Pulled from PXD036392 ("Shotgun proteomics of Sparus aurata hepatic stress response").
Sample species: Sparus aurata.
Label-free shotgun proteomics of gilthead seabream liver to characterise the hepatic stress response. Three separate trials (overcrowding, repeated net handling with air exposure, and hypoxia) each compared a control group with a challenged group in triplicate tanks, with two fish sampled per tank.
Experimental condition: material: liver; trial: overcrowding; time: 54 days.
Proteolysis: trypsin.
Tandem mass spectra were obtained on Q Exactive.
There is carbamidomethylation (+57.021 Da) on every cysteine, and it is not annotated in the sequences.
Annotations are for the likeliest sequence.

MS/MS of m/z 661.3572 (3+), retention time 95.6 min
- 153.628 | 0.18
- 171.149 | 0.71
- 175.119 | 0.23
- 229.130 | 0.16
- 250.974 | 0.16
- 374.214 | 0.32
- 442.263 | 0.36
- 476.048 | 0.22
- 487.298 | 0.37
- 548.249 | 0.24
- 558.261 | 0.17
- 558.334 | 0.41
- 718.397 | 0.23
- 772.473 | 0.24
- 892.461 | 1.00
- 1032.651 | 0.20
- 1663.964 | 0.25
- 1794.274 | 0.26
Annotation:
175.12	y(1) +R
374.21	y(3) +AQ
487.30	y(4) +I
558.33	y(5) +A
772.47	y(7) +TL
892.46	y(15)++
171.15	a(2)
Proposed sequence: VVPEERLEEETLAIAQR
ID confidence: high
Mods: none
Molecular formula: C85H144N24O30
Calculated monoisotopic mass: 1981.0480 Da
Error: +0.9 ppm
Explained intensity: 57%
Cleavages seen: 6 of 16
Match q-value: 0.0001
Protein: Enoyl-CoA hydratase domain-containing protein 3, mitochondrial (ECHDC3, A0A671XYS3)
Residues: 212-228
Species: Sparus aurata
Neutral mass: 1981.050 Da